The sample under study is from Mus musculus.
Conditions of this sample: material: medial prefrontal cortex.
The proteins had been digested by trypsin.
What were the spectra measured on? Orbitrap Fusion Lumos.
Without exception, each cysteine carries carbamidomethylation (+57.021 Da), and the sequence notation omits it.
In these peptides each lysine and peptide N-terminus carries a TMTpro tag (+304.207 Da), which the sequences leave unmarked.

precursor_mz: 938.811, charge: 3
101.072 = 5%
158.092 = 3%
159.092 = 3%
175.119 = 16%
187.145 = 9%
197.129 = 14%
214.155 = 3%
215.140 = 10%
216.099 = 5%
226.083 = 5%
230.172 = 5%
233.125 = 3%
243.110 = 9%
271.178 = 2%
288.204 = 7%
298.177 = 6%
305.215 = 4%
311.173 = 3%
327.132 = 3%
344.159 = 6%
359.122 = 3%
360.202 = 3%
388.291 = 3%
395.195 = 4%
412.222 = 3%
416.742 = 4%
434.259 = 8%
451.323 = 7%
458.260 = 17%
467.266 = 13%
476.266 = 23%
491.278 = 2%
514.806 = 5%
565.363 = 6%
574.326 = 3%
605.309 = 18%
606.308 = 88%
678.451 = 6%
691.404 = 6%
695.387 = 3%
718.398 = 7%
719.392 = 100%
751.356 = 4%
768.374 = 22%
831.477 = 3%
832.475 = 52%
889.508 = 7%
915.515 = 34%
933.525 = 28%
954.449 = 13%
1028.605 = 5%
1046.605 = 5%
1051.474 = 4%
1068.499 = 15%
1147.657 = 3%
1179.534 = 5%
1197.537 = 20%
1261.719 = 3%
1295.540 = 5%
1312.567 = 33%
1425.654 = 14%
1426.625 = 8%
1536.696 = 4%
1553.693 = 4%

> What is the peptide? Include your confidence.
EGDIITLTNQIDENWYEGMLR
Estimated probability: 99%

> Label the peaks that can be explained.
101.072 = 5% immonium Q
158.092 = 3% y1-NH3+
159.092 = 3% immonium W
175.119 = 16% y1+
187.145 = 9% internal IT-CO
197.129 = 14% internal IT-H2O
214.155 = 3% unassigned
215.140 = 10% internal IT
216.099 = 5% internal TN
226.083 = 5% unassigned
230.172 = 5% unassigned
233.125 = 3% unassigned
243.110 = 9% internal NQ
271.178 = 2% y2-NH3+
288.204 = 7% y2+
298.177 = 6% unassigned
305.215 = 4% intact tag
311.173 = 3% unassigned
327.132 = 3% unassigned
344.159 = 6% internal TNQ
359.122 = 3% internal DEN
360.202 = 3% unassigned
388.291 = 3% unassigned
395.195 = 4% unassigned
412.222 = 3% unassigned
416.742 = 4% unassigned
434.259 = 8% b1+
451.323 = 7% unassigned
458.260 = 17% unassigned
467.266 = 13% unassigned
476.266 = 23% y4+
491.278 = 2% b2+
514.806 = 5% unassigned
565.363 = 6% unassigned
574.326 = 3% unassigned
605.309 = 18% y5+
606.308 = 88% b3+
678.451 = 6% unassigned
691.404 = 6% unassigned
695.387 = 3% unassigned
718.398 = 7% unassigned
719.392 = 100% b4+
751.356 = 4% unassigned
768.374 = 22% y6+
831.477 = 3% unassigned
832.475 = 52% b5+
889.508 = 7% unassigned
915.515 = 34% b6-H2O+
933.525 = 28% b6+
954.449 = 13% y7+
1028.605 = 5% b7-H2O+
1046.605 = 5% b7+
1051.474 = 4% y8-NH3+
1068.499 = 15% y8+
1147.657 = 3% b8+
1179.534 = 5% y9-H2O+
1197.537 = 20% y9+
1261.719 = 3% unassigned
1295.540 = 5% y10-NH3+
1312.567 = 33% y10+
1425.654 = 14% y11+
1426.625 = 8% unassigned
1536.696 = 4% y12-NH3+
1553.693 = 4% unassigned

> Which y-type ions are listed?
y1, y2, y4, y5, y6, y7, y8, y9, y10 and y11.

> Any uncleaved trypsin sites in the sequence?
No missed sites.